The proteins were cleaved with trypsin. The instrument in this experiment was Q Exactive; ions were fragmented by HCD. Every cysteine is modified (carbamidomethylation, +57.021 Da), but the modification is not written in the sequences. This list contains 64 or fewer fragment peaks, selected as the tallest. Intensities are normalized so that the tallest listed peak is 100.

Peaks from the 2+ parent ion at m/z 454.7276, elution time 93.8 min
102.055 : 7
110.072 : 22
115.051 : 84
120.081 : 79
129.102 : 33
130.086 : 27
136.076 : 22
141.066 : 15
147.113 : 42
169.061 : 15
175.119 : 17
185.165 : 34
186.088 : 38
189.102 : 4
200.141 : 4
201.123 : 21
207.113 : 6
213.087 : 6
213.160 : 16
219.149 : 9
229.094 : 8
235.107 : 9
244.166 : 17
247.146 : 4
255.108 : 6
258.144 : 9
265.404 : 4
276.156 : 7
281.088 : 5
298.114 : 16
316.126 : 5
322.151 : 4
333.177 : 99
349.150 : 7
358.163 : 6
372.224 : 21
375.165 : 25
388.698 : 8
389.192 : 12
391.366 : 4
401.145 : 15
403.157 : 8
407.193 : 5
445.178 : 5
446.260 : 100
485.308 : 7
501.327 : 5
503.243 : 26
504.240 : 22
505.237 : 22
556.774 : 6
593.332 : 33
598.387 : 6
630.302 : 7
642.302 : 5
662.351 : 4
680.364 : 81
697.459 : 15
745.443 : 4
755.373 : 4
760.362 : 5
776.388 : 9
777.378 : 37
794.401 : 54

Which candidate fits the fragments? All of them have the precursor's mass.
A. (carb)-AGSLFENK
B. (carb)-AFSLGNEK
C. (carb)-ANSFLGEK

(carb)-ANSFLGEK, labeled C. Matched b and y ions: 3 for A, 5 for B and 10 for C.

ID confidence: high
Labelled peaks:
imm(E)	102.055
b1	115.051
imm(F)	120.081
y1-H2O	129.102
y1-NH3	130.086
y1	147.113
int(SF-CO)	207.113
b2	229.094
int(SF)	235.107
y2-H2O	258.144
y2	276.156
b3-H2O	298.114
b3	316.126
y3	333.177
int(NSF)	349.150
y7-H2O^2	388.698
y7-NH3^2	389.192
b4-H2O	445.178
y4	446.260
y5	593.332
y6-H2O	662.351
y6	680.364
y7-H2O	776.388
y7-NH3	777.378
y7	794.401